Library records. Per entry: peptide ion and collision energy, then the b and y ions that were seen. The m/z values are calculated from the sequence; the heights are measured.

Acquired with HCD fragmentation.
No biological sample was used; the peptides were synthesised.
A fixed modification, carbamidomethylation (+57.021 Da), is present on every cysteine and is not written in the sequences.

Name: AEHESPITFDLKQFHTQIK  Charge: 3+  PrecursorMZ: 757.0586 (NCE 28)
901.994 ; intensité 100.0 "y15++"
338.146 ; intensité 88.2 "b3"
571.838 ; intensité 79.6 "y9++"
966.515 ; intensité 75.6 "y16++"
858.478 ; intensité 71.9 "y14++"
901.489 ; intensité 68.4 "y7"
467.188 ; intensité 68.2 "b4"
1127.500 ; intensité 54.0 "b10"
554.221 ; intensité 49.7 "b5"
773.430 ; intensité 47.0 "y6"
489.303 ; intensité 34.8 "y4"
1035.044 ; intensité 32.8 "y17++"
1029.584 ; intensité 31.4 "y8"
515.296 ; intensité 30.5 "y8++"
764.357 ; intensité 30.0 "b7"
147.113 ; intensité 29.5 "y1"
260.197 ; intensité 28.3 "y2"
626.362 ; intensité 24.4 "y5"
1240.584 ; intensité 21.9 "b11"
753.409 ; intensité 20.9 "y12++"
748.873 ; intensité 20.9 "b13++"
890.936 ; intensité 15.4 "b15++"
865.405 ; intensité 14.3 "b8"
941.460 ; intensité 13.9 "b16++"
1005.489 ; intensité 13.4 "b17++"
1257.695 ; intensité 13.3 "y10"
564.254 ; intensité 12.4 "b10++"
201.087 ; intensité 12.1 "b2"
388.255 ; intensité 12.0 "y3"
702.885 ; intensité 10.0 "y11++"
451.248 ; intensité 5.8 "y7++"
629.351 ; intensité 5.4 "y10++"
822.407 ; intensité 4.8 "b14++"
1404.763 ; intensité 4.7 "y11"
433.206 ; intensité 4.5 "b8++"
1062.031 ; intensité 4.1 "b18++"

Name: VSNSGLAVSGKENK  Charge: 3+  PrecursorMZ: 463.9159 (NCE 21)
645.836 ; intensité 100.0 "y13++"
602.320 ; intensité 82.3 "y12++"
187.108 ; intensité 20.3 "b2"
545.299 ; intensité 18.2 "y11++"
501.783 ; intensité 12.0 "y10++"
662.347 ; intensité 6.2 "y6"
261.156 ; intensité 3.2 "y2"
832.452 ; intensité 3.2 "y8"
147.113 ; intensité 2.5 "y1"
301.151 ; intensité 2.1 "b3"
761.415 ; intensité 2.0 "y7"
416.730 ; intensité 1.8 "y8++"
575.315 ; intensité 1.6 "y5"
331.677 ; intensité 1.5 "y6++"
381.211 ; intensité 1.5 "y7++"
131.081 ; intensité 1.4 "y2++"

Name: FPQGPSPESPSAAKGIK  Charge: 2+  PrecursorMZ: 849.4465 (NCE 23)
775.912 ; intensité 100.0 "y16++"
776.394 ; intensité 84.8 "b16++"
1325.706 ; intensité 47.5 "y14"
1268.684 ; intensité 43.3 "y13"
727.386 ; intensité 36.1 "y15++"
1084.600 ; intensité 34.3 "y11"
430.208 ; intensité 30.9 "b4"
317.218 ; intensité 29.1 "y3"
719.852 ; intensité 24.1 "b15++"
663.357 ; intensité 22.9 "y14++"
858.504 ; intensité 20.5 "y9"
1381.675 ; intensité 18.6 "b14"
614.293 ; intensité 18.2 "b6"
373.187 ; intensité 16.5 "b3"
771.472 ; intensité 16.5 "y8"
1253.580 ; intensité 15.1 "b13"
927.421 ; intensité 13.0 "b9"
1453.765 ; intensité 12.7 "y15"
245.128 ; intensité 12.5 "b2"
147.113 ; intensité 9.1 "y1"
445.313 ; intensité 8.2 "y4"
516.350 ; intensité 6.9 "y5"
542.803 ; intensité 6.8 "y11++"

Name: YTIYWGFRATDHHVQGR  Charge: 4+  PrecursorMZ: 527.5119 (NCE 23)
614.976 ; intensité 100.0 "y15+++"
577.282 ; intensité 37.1 "y14+++"
648.659 ; intensité 34.5 "y16+++"
265.118 ; intensité 16.2 "b2"
367.196 ; intensité 14.9 "y6++"
522.927 ; intensité 9.6 "y13+++"
360.199 ; intensité 5.6 "y3"
460.901 ; intensité 3.7 "y12+++"
298.667 ; intensité 3.6 "y5++"
783.887 ; intensité 3.0 "y13++"
865.419 ; intensité 2.8 "y14++"
459.267 ; intensité 2.1 "y4"
690.848 ; intensité 1.9 "y12++"
687.828 ; intensité 1.8 "b11++"
378.202 ; intensité 1.1 "b3"
596.326 ; intensité 0.8 "y5"
541.266 ; intensité 0.8 "b4"
756.357 ; intensité 0.7 "b12++"
441.894 ; intensité 0.5 "y11+++"
727.345 ; intensité 0.4 "b5"
550.260 ; intensité 0.4 "b13+++"
510.752 ; intensité 0.3 "y9++"
583.283 ; intensité 0.2 "b14+++"
175.119 ; intensité 0.2 "y1"
475.234 ; intensité 0.2 "y8++"
232.140 ; intensité 0.2 "y2"

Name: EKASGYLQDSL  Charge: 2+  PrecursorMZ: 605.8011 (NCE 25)
219.134 ; intensité 100.0 "y2"
992.468 ; intensité 97.4 "b9"
877.441 ; intensité 76.7 "b8"
540.254 ; intensité 66.0 "b10++"
462.219 ; intensité 63.6 "y4"
575.304 ; intensité 58.9 "y5"
749.383 ; intensité 55.3 "b7"
132.102 ; intensité 54.1 "y1"
1079.500 ; intensité 46.1 "b10"
334.161 ; intensité 46.0 "y3"
636.299 ; intensité 32.4 "b6"
496.738 ; intensité 29.7 "b9++"
329.182 ; intensité 20.3 "b3"
416.214 ; intensité 17.5 "b4"
953.457 ; intensité 16.1 "y9"
882.420 ; intensité 13.9 "y8"
795.388 ; intensité 12.7 "y7"
439.224 ; intensité 11.3 "b8++"
738.367 ; intensité 7.0 "y6"
258.145 ; intensité 6.4 "b2"
473.235 ; intensité 4.1 "b5"

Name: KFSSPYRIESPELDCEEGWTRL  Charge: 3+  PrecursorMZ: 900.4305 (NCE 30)
1212.560 ; intensité 100.0 "y20++"
1286.095 ; intensité 61.8 "y21++"
632.352 ; intensité 43.6 "y5"
1050.467 ; intensité 42.8 "y8"
761.394 ; intensité 39.2 "y6"
1125.528 ; intensité 37.2 "y18++"
1165.494 ; intensité 32.0 "y9"
711.357 ; intensité 31.0 "b12++"
1169.044 ; intensité 25.5 "y19++"
825.412 ; intensité 24.0 "b14++"
890.437 ; intensité 21.9 "y7"
767.899 ; intensité 17.8 "b13++"
1156.020 ; intensité 17.4 "b19++"
276.171 ; intensité 17.0 "b2"
1278.578 ; intensité 17.0 "y10"
752.840 ; intensité 15.1 "y12++"
1108.579 ; intensité 14.5 "b9"
646.835 ; intensité 11.8 "b11++"
575.330 ; intensité 11.7 "y4"
132.102 ; intensité 10.6 "y1"
288.203 ; intensité 10.4 "y2"

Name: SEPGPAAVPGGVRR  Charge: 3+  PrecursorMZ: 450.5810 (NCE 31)
518.804 ; intensité 100.0 "y11++"
567.331 ; intensité 91.5 "y12++"
490.293 ; intensité 58.3 "y10++"
441.767 ; intensité 28.1 "y9++"
641.384 ; intensité 22.4 "y6"
406.248 ; intensité 19.6 "y8++"
321.196 ; intensité 19.1 "y6++"
217.082 ; intensité 18.5 "b2"
175.119 ; intensité 8.7 "y1"
370.730 ; intensité 7.0 "y7++"
740.453 ; intensité 2.0 "y7"
811.490 ; intensité 1.5 "y8"
544.331 ; intensité 1.4 "y5"
371.156 ; intensité 0.7 "b4"
1036.601 ; intensité 0.5 "y11"
882.527 ; intensité 0.4 "y9"
487.310 ; intensité 0.4 "y4"
244.159 ; intensité 0.3 "y4++"
331.220 ; intensité 0.3 "y2"
430.288 ; intensité 0.2 "y3"
610.283 ; intensité 0.2 "b7"
979.580 ; intensité 0.2 "y10"
314.135 ; intensité 0.2 "b3"

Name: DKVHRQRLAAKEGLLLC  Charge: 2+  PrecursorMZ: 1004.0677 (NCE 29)
946.554 ; intensité 100.0 "y16++"
915.047 ; intensité 46.4 "b16++"
716.910 ; intensité 30.8 "b12++"
858.505 ; intensité 13.1 "b15++"
652.389 ; intensité 8.8 "b11++"
801.963 ; intensité 6.3 "b14++"
974.534 ; intensité 5.7 "y9"
745.421 ; intensité 4.0 "b13++"
636.358 ; intensité 3.5 "b5"
292.133 ; intensité 2.9 "y2"
920.517 ; intensité 2.8 "b7"
882.507 ; intensité 2.7 "y15++"
764.443 ; intensité 2.6 "y13++"
832.972 ; intensité 2.5 "y14++"
179.048 ; intensité 2.2 "y1"
1371.778 ; intensité 1.9 "y12"
832.460 ; intensité 1.8 "y7"

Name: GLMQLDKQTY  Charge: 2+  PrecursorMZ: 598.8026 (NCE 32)
182.081 ; intensité 100.0 "y1"
283.129 ; intensité 33.0 "y2"
767.393 ; intensité 29.0 "y6"
171.113 ; intensité 27.3 "b2"
914.476 ; intensité 26.6 "b8"
654.309 ; intensité 24.7 "y5"
1015.524 ; intensité 15.1 "b9"
302.153 ; intensité 12.2 "b3"
539.282 ; intensité 11.9 "y4"
895.452 ; intensité 10.8 "y7"
543.296 ; intensité 9.7 "b5"
430.212 ; intensité 9.5 "b4"
1026.492 ; intensité 7.8 "y8"
786.418 ; intensité 7.7 "b7"
658.323 ; intensité 7.1 "b6"
411.187 ; intensité 5.0 "y3"
513.750 ; intensité 3.6 "y8++"
508.266 ; intensité 2.2 "b9++"

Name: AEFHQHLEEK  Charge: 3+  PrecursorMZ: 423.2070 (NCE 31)
460.733 ; intensité 100.0 "y7++"
147.113 ; intensité 73.3 "y1"
276.155 ; intensité 67.5 "y2"
201.087 ; intensité 63.8 "b2"
534.267 ; intensité 59.4 "y8++"
655.341 ; intensité 57.6 "y5"
518.282 ; intensité 38.9 "y4"
405.198 ; intensité 30.2 "y3"
783.400 ; intensité 26.2 "y6"
598.788 ; intensité 18.3 "y9++"
375.670 ; intensité 16.9 "b6++"
750.332 ; intensité 14.3 "b6"
920.458 ; intensité 13.2 "y7"
328.174 ; intensité 10.4 "y5++"
496.733 ; intensité 6.1 "b8++"
432.212 ; intensité 5.6 "b7++"
392.203 ; intensité 5.5 "y6++"

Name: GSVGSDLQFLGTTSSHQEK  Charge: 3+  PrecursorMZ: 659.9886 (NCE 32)
974.454 ; intensité 100.0 "y9"
1087.538 ; intensité 43.8 "y10"
867.918 ; intensité 42.3 "y16++"
1234.606 ; intensité 32.6 "y11"
816.385 ; intensité 29.0 "y7"
147.113 ; intensité 27.1 "y1"
404.214 ; intensité 24.1 "y3"
541.273 ; intensité 23.0 "y4"
715.337 ; intensité 22.4 "y6"
917.432 ; intensité 21.7 "y8"
917.453 ; intensité 21.7 "y17++"
628.305 ; intensité 17.9 "y5"
145.061 ; intensité 17.8 "b2"
738.378 ; intensité 15.2 "y13++"
839.408 ; intensité 10.6 "y15++"
617.807 ; intensité 10.4 "y11++"
244.129 ; intensité 9.0 "b3"
681.836 ; intensité 8.8 "y12++"
301.151 ; intensité 8.7 "b4"
795.892 ; intensité 8.3 "y14++"
744.352 ; intensité 8.2 "b8"
544.273 ; intensité 7.5 "y10++"
1362.665 ; intensité 7.4 "y12"
358.172 ; intensité 6.9 "y6++"
459.220 ; intensité 6.8 "y8++"
487.731 ; intensité 5.7 "y9++"
276.155 ; intensité 4.8 "y2"
408.696 ; intensité 4.0 "y7++"

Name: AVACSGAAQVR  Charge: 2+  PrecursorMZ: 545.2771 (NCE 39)
688.374 ; intensité 100.0 "y7"
919.441 ; intensité 66.5 "y9"
171.113 ; intensité 60.5 "b2"
601.342 ; intensité 50.8 "y6"
848.404 ; intensité 44.7 "y8"
473.283 ; intensité 20.5 "y4"
175.119 ; intensité 18.5 "y1"
544.320 ; intensité 10.2 "y5"
242.150 ; intensité 9.4 "b3"
274.187 ; intensité 6.7 "y2"
402.246 ; intensité 6.5 "y3"

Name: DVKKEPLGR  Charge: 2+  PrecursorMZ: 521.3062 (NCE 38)
699.415 ; intensité 100.0 "y6"
175.119 ; intensité 90.2 "y1"
442.277 ; intensité 71.4 "y4"
571.320 ; intensité 68.0 "y5"
414.259 ; intensité 41.8 "y7++"
827.510 ; intensité 27.9 "y7"
600.335 ; intensité 11.1 "b5"
345.224 ; intensité 9.3 "y3"
405.740 ; intensité 8.9 "b7++"
463.793 ; intensité 7.1 "y8++"

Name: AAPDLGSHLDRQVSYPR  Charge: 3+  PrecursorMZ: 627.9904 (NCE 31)
870.445 ; intensité 100.0 "y15++"
707.863 ; intensité 82.2 "y12++"
764.405 ; intensité 80.7 "y13++"
821.918 ; intensité 73.7 "y14++"
679.352 ; intensité 17.6 "y11++"
143.081 ; intensité 14.4 "b2"
635.836 ; intensité 12.0 "y10++"
453.251 ; intensité 10.7 "y7++"
567.307 ; intensité 9.0 "y9++"
510.765 ; intensité 5.6 "y8++"
522.267 ; intensité 4.1 "y4"
905.495 ; intensité 3.3 "y7"
175.119 ; intensité 2.7 "y1"
272.172 ; intensité 2.4 "y2"
749.394 ; intensité 1.5 "y6"
468.245 ; intensité 1.1 "b5"
905.963 ; intensité 1.1 "y16++"
355.161 ; intensité 1.0 "b4"
435.235 ; intensité 0.9 "y3"